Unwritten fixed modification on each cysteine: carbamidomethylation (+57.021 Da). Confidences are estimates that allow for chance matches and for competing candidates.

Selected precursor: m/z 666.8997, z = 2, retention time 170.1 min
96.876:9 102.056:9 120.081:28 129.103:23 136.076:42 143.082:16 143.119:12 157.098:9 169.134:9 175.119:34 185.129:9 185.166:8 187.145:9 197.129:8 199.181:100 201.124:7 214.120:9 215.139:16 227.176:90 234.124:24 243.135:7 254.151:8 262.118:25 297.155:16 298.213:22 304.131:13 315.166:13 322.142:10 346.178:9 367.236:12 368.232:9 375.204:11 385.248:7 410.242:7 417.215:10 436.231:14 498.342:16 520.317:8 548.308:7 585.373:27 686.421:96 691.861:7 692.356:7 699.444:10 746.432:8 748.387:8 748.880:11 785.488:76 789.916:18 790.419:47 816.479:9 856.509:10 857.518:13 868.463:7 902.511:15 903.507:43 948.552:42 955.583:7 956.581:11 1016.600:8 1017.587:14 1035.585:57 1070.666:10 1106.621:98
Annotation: 136.076: imm Y, 175.119: y1, 185.129: internal LA, 199.181: a2, 201.124: internal VT, 227.176: b2, 298.213: b3, 304.131: internal ASY-H2O, 322.142: internal ASY, 367.236: b4-H2O, 385.248: b4, 498.342: y4, 520.317: a5, 548.308: b5, 585.373: y5, 686.421: y6, 785.488: y7, 948.552: y8, 1035.585: y9, 1106.621: y10
Candidates:
- ILASYVTSPLLR (very high, 99%)
Mods: none | Molecular formula: C62H105N15O17 | Monoisotopic mass: 1331.7813 Da | Mass error: +2.7 ppm | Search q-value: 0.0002 | Observed mass: 1331.785 Da | Order not fixed by the main ion series: P9-L11

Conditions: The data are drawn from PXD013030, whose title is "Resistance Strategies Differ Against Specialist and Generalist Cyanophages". The sample: organism: Synechococcus; treatment: cyanophage infection. Proteins were cut into peptides with trypsin. MS instrument: Q Exactive | fragmentation: HCD.